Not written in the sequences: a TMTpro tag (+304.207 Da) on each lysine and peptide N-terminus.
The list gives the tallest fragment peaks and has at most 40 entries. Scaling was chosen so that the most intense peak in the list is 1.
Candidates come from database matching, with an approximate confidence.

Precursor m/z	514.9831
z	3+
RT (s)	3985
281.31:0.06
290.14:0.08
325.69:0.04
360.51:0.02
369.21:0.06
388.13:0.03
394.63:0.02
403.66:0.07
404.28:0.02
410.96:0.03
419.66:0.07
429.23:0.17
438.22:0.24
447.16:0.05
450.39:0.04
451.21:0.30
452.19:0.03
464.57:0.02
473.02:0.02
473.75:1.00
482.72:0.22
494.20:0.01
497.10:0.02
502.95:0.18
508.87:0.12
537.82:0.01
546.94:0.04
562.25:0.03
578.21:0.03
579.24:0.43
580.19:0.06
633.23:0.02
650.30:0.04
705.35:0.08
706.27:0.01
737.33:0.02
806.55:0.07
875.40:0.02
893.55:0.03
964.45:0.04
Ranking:
- VTTVTSAQK: very high, 99%
Modifications: only the fixed ones; Elemental formula: C55[13C]14H121N13[15N]4O21; Intensity explained: 81%; Bond coverage: 5 of 8; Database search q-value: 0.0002; Protein's organism: Homo sapiens; Residues the ladder does not order: V1-V4
Annotation:
473.75,b7-H2O++
579.24,y2+
451.21,y1+
438.22,b6-H2O++
482.72,b7++
508.87,precursor-H2O+++
705.35,b4+
290.14,y2++
419.66,y5++
403.66,b5++
369.21,y4++
580.19,y2+ M+1
447.16,b6++
546.94,b8++
964.45,b7+
325.69,y3++
650.30,y3+
452.19,y1+ M+1
562.25,y2-NH3+
578.21,a3+
893.55,b6+
394.63,b5-H2O++
737.33,y4+
706.27,b4+ M+1

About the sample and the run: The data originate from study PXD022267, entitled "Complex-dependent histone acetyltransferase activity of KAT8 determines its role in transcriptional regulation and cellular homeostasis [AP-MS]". Sample from Homo sapiens. Recorded for this sample: strain: THP-1; material: cells, anti-FLAG immunoprecipitate; treatment: anti-FLAG pull-down; mixed bait: parental, FLAG-KANSL2, FLAG-KANSL3, FLAG-KAT8. The digesting enzyme was trypsin. Note that the data were acquired on Orbitrap Fusion Lumos with CID fragmentation. Fragment m/z values are accurate only to about 0.5.